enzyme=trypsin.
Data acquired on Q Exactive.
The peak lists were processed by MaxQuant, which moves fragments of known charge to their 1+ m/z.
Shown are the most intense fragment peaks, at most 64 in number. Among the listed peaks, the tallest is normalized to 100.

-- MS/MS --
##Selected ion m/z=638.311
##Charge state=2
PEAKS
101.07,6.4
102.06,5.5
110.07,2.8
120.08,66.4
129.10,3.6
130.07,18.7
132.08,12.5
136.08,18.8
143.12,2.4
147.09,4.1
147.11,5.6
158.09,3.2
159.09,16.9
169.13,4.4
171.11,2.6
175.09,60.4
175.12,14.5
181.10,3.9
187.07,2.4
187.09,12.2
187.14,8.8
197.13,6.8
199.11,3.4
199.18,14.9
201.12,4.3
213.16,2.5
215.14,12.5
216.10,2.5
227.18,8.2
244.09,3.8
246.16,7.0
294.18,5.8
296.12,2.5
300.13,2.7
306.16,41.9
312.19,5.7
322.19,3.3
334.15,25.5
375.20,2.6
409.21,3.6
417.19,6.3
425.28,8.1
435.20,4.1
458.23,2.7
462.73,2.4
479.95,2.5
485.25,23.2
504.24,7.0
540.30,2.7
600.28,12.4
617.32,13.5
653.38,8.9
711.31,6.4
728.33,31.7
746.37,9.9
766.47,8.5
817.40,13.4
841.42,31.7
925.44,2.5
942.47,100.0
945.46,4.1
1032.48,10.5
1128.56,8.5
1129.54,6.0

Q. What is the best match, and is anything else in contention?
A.
* FWTLQDYFR (confidence 0.99)

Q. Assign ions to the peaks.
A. 942.47 is y7, 120.08 is imm(F), 306.16 is a2, 728.33 is y5, 841.42 is y6, 334.15 is b2, 485.25 is y3, 136.08 is imm(Y), 159.09 is imm(W), 175.12 is y1, 215.14 is int(TL), 600.28 is y4, 187.14 is int(TL-CO), 197.13 is int(TL-H2O), 101.07 is imm(Q), 711.31 is y5-NH3, 417.19 is b3-H2O, 435.20 is b3, 244.09 is int(QD), 322.19 is y2, 158.09 is y1-NH3, 458.23 is int(TLQD), 216.10 is int(QD-CO), 925.44 is y7-NH3, 462.73 is y7-H2O 2+